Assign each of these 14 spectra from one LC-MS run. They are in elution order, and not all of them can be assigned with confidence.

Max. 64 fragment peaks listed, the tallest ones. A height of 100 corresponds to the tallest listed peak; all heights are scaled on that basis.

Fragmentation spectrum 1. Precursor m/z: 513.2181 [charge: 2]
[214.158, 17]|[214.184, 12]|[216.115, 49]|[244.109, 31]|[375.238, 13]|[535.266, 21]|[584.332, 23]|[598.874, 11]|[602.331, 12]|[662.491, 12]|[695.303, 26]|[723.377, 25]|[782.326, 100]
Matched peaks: y(2) (375.24) | y(3) (535.27) | y(4) (695.30) | y(5) (782.33) | b(2) (244.11) | a(2) (216.12)
Peptide call: GWSC[+57.0215]C[+57.0215]K[+72.0211]R (more likely than not, 75%)

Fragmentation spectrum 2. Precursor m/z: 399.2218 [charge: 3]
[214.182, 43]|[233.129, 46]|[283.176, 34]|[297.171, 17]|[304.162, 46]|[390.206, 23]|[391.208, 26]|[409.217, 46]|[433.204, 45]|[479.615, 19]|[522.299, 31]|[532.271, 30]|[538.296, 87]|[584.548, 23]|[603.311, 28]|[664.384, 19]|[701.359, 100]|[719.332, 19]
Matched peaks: y(2) (304.16) | y(3) (433.20) | y(4) (532.27) | y(5) (603.31) | b(3) (409.22) | b(4) (522.30) | b(5) 2+ (297.17) | b(6) (664.38) | b(3)-H2O (391.21)
Peptide call: AK[+72.0211]HLAAVEER (more likely than not, 70%)

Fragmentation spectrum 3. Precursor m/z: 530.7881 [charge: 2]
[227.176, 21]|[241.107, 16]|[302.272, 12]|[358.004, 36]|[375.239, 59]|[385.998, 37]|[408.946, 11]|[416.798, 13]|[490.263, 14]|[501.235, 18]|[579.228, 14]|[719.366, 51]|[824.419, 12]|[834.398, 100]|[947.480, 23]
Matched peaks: y(2) (375.24) | y(3) (490.26) | y(5) (719.37) | y(6) (834.40) | y(7) (947.48) | b(2) (227.18)
Peptide call: LLDTQDK[+72.0211]R (highly likely, 90%)
Intensity explained: 61%
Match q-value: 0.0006

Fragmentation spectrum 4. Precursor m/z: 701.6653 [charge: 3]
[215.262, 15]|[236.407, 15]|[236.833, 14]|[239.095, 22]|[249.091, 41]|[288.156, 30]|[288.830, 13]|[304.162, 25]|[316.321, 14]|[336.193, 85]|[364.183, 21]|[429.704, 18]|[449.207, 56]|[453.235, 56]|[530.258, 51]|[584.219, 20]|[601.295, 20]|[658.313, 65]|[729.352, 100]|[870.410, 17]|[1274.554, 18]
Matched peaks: y(2) (304.16) | y(4) (530.26) | y(5) (601.30) | y(6) (658.31) | y(7) (729.35) | b(2) (364.18) | b(6) 2+ (429.70) | b(12) (1274.55) | b(7)-H2O 2+ (449.21) | a(2) (336.19)
Peptide call: K[+72.0211]YVEEHGAGSSGVAGAPEER isolated at M+1 (about even, 40%)

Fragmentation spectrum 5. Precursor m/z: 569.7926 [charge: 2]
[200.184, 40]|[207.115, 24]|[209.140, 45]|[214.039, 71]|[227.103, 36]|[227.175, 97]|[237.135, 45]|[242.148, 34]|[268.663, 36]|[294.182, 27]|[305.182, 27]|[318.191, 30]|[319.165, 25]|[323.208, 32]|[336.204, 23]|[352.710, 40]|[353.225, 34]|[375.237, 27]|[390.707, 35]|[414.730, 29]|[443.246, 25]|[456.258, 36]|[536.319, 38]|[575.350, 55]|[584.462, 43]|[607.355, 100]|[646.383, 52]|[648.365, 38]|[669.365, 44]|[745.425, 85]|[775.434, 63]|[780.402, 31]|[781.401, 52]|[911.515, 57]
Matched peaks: y(2) (375.24) | y(4) (575.35) | y(5) (646.38) | y(6) (775.43) | a(2) (207.12)
Peptide call: FSEEASLK[+72.0211]R (about even, 40%)

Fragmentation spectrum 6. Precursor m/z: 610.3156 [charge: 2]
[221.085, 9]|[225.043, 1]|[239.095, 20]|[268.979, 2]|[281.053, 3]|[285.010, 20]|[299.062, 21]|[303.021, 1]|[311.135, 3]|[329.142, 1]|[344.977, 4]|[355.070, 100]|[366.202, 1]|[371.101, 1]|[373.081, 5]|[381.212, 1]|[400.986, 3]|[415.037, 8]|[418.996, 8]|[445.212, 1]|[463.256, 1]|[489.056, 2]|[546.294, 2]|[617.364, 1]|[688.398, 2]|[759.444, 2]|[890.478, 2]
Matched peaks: y(4) (617.36) | y(5) (688.40) | y(6) (759.44) | y(7) (890.48) | b(3) (329.14) | b(3)-H2O (311.14)
Peptide call: EAQMAAK[+72.0211]LER isolated at M+1 (about even, 40%)

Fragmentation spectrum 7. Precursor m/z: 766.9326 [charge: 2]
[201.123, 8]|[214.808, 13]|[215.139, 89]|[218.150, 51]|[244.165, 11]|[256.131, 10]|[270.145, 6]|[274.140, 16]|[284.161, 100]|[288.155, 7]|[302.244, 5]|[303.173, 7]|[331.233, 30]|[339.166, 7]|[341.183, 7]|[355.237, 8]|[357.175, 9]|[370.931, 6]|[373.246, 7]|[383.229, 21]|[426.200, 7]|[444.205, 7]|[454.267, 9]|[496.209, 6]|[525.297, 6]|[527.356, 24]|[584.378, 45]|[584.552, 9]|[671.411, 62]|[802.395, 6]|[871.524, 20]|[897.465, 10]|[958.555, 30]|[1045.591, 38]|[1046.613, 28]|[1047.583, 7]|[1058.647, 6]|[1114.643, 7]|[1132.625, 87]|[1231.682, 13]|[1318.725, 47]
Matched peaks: y(2) (218.15) | y(3) (331.23) | y(5) (527.36) | y(6) (584.38) | y(7) (671.41) | y(8) (871.52) | y(9) (958.56) | y(10) (1045.59) | y(11) (1132.63) | y(12) (1231.68) | y(13) (1318.73) | b(2) (215.14) | y(2)-NH3 (201.12) | b(3)-H2O (284.16) | b(4)-H2O (383.23) | int SVS-H2O (256.13) | int SK[+72.0211]-H2O (270.15) | int SVS (274.14) | int SK[+72.0211] (288.16) | int SGPV (341.18)
Peptide call: TISVSSSK[+72.0211]SGPVIAK (highly likely, 90%)
Intensity explained: 79%
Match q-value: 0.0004

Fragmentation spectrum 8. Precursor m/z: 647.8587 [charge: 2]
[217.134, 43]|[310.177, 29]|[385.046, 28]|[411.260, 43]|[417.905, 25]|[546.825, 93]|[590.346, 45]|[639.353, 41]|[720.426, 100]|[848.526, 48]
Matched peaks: y(2) (310.18) | y(5) (720.43) | y(6) (848.53) | y(8) 2+ (546.83) | y(9) 2+ (590.35) | prec-NH3 2+ (639.35) | int PK[+72.0211]L (411.26)
Peptide call: DSPFKPK[+72.0211]LYK (more likely than not, 80%)

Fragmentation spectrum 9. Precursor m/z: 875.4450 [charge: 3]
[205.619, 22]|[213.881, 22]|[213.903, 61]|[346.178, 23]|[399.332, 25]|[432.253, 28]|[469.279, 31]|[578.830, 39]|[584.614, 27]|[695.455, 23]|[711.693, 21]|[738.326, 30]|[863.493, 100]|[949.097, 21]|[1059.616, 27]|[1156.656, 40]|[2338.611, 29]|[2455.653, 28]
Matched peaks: y(4) (469.28) | y(7) (863.49) | y(7) 2+ (432.25) | y(9) (1059.62) | y(10) (1156.66) | y(10) 2+ (578.83)
Peptide call: DAPAESVAYHAQNNPPVPPK[+72.0211]PQPK (about even, 40%)

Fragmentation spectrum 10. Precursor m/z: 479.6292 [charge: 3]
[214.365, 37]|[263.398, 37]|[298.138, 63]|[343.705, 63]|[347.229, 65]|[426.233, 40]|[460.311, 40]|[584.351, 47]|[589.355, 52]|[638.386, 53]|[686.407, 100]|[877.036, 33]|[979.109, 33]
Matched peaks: y(2) (347.23) | y(3) (460.31) | y(4) (589.36) | y(5) (686.41) | y(5) 2+ (343.71) | b(6) (638.39) | int PAE (298.14) | int KPAE (426.23)
Peptide call: IVKPAEIPELK[+72.0211]K (less likely, 35%)

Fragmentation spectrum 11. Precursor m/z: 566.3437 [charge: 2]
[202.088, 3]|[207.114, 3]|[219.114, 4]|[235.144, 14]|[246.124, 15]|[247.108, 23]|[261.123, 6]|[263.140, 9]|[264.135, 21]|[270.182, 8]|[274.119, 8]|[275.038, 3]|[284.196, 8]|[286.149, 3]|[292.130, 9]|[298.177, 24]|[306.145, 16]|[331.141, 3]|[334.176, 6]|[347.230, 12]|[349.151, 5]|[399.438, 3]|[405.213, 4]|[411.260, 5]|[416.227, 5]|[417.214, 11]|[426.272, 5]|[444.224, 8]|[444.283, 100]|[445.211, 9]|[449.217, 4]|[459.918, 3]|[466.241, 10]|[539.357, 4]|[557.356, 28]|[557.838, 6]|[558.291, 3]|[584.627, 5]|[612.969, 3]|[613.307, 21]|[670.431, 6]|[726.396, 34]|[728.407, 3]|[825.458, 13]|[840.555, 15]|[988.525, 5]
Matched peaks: y(2) (347.23) | y(3) (444.28) | y(7) (840.56) | b(2) (292.13) | b(3) (349.15) | y(3)-H2O (426.27) | y(4)-H2O (539.36) | b(2)-H2O (274.12) | b(3)-H2O (331.14) | b(4)-H2O (444.22) | b(4)-NH3 (445.21) | b(5)-NH3 (558.29) | a(2) (264.14) | int PK[+72.0211]-CO (270.18) | int GLI (284.20) | int PK[+72.0211] (298.18) | int YGL (334.18) | int LPK[+72.0211] (411.26)
Peptide call: QYGLILPK[+72.0211]K (more likely than not, 70%)

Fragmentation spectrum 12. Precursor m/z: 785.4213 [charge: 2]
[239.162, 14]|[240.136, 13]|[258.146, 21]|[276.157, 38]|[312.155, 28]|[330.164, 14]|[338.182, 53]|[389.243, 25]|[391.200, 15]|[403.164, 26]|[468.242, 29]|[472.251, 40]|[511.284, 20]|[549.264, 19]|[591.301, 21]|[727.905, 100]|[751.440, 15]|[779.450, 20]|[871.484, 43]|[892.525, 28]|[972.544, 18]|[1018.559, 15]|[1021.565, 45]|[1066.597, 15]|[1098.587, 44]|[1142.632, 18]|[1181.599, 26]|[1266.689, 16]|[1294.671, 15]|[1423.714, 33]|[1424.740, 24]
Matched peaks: y(2) (276.16) | y(3) (389.24) | y(4) (549.26) | y(9) (1098.59) | y(11) 2+ (727.91) | b(3) (472.25) | b(6) (779.45) | b(7) (892.53) | b(8) (1021.57) | b(8) 2+ (511.28) | b(9) (1181.60) | b(9) 2+ (591.30) | b(10) (1294.67) | b(11) (1423.71) | y(2)-H2O (258.15) | a(6) (751.44) | a(10) (1266.69) | int LEC[+57.0215] (403.16)
Peptide call: DK[+72.0211]RPPILEC[+57.0215]LEK (more likely than not, 75%)

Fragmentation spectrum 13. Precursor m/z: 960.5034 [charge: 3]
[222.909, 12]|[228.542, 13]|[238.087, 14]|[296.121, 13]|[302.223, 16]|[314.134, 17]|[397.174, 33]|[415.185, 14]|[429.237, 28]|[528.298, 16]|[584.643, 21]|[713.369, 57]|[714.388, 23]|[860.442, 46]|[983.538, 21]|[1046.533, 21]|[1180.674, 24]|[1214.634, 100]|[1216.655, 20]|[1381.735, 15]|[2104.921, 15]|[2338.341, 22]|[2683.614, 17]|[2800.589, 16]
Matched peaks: y(7) (713.37) | y(8) (860.44) | y(10) (1046.53) | y(12) (1214.63) | b(3) (429.24) | b(4) (528.30) | b(9) (983.54) | y(25)-H2O 2+ (1216.66) | int PSE (314.13) | int PSET (415.19)
Peptide call: K[+72.0211]VEVVSPATPVPSETAPASVFPQNGAAR isolated at M+1 (about even, 40%)

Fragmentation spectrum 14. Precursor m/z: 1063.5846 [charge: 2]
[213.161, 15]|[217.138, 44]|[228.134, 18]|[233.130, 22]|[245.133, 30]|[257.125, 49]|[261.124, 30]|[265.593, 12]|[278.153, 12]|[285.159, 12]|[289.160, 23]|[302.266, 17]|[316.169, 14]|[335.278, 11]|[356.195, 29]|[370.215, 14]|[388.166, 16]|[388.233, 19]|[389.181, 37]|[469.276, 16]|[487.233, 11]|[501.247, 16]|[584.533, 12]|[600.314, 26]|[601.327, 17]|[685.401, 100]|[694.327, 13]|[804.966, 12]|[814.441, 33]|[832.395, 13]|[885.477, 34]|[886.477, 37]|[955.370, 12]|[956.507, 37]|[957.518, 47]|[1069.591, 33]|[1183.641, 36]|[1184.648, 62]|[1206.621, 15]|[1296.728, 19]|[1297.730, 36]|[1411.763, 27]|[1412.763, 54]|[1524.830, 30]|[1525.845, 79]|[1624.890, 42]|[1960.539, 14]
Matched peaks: y(2) (289.16) | y(3) (388.23) | y(5) (685.40) | y(6) (814.44) | y(7) (885.48) | y(8) (956.51) | y(9) (1069.59) | y(10) (1183.64) | y(11) (1296.73) | y(12) (1411.76) | y(13) (1524.83) | b(2) (245.13) | b(3) (316.17) | b(5) (501.25) | b(6) (600.31) | a(2) (217.14) | int AGQ (257.13) | int AGQV (356.20) | y(7) 13C (886.48) | y(8) 13C (957.52) | y(10) 13C (1184.65) | y(11) 13C (1297.73) | y(12) 13C (1412.76) | y(13) 13C (1525.85)
Peptide call: MIAGQVLDINLAAEPK[+72.0211]VNR isolated at M+2 (highly likely, 90%)
Intensity explained: 70%
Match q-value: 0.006

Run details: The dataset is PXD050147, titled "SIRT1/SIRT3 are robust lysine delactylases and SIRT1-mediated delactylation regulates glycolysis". The sample was prepared from Homo sapiens. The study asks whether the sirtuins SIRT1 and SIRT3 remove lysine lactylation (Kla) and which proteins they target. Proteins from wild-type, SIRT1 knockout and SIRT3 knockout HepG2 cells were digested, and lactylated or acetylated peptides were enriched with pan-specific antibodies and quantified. Sample conditions: strain: HepG2; material: cells; health: hepatoblastoma; genotype: SIRT1 knockout; extract: lysine lactylation peptide enrichment (pan anti-Kla). Protein digestion was performed with trypsin. Instrument and fragmentation method: Q Exactive HF, HCD.